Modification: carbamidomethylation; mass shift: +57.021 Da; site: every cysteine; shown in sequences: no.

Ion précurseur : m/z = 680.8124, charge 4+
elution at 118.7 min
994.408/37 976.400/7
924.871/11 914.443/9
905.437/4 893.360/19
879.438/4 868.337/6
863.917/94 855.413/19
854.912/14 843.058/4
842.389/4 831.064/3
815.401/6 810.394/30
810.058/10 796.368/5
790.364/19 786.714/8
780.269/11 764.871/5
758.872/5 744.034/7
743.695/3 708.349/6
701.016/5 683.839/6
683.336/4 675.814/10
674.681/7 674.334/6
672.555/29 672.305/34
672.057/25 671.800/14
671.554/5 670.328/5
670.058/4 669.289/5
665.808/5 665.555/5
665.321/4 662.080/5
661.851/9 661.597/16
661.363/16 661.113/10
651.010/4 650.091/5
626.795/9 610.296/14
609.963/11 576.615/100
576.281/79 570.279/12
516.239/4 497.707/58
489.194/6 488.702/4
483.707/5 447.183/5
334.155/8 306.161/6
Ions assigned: 626.795 (y10 2+); 683.336 (y11 2+); 764.871 (y12 2+); 863.917 (y14 2+); 576.281 (y14 3+); 914.443 (y15 2+); 609.963 (y15 3+); 796.368 (y21 3+); 334.155 (b2); 780.269 (b7); 893.360 (b8); 994.408 (b9); 674.334 (y11-H2O 2+); 854.912 (y14-H2O 2+); 905.437 (y15-H2O 2+); 976.400 (b9-H2O); 306.161 (a2); 576.615 (y14 3+ M+1); 610.296 (y15 3+ M+1); 683.839 (y11 2+ M+1); 855.413 (y14-H2O 2+ M+1)
ID: WFGGGCDLTPTYLNQEDAVHFHR
Certainty: 90%
Formula: C122H170N34O36S
Theoretical neutral mass: 2719.2238 Da
Mass error: -1.2 ppm
Backbone bonds with an ion: 7 of 22
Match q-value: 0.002
From protein: Oxygen-dependent coproporphyrinogen-III oxidase, mitochondrial (Cpox, P36552)
Taxon: Mus musculus
Measured neutral mass: 2719.220 Da
Specificity: one end was not made by the enzyme
Order not shown by the fragments: W1-F2, G3-D7, P10-T11, N14-R23

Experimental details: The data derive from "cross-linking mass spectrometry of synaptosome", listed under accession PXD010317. Organism of origin: Mus musculus. Conditions of this sample: run type: fraction series; strain: C57BL/6; material: hippocampus; extract: synaptosome fraction; treatment: DSSO cross-linking; fraction: SCX fraction 19. The sample was digested using trypsin. Instrument: LTQ Orbitrap Elite (fragmentation by CID).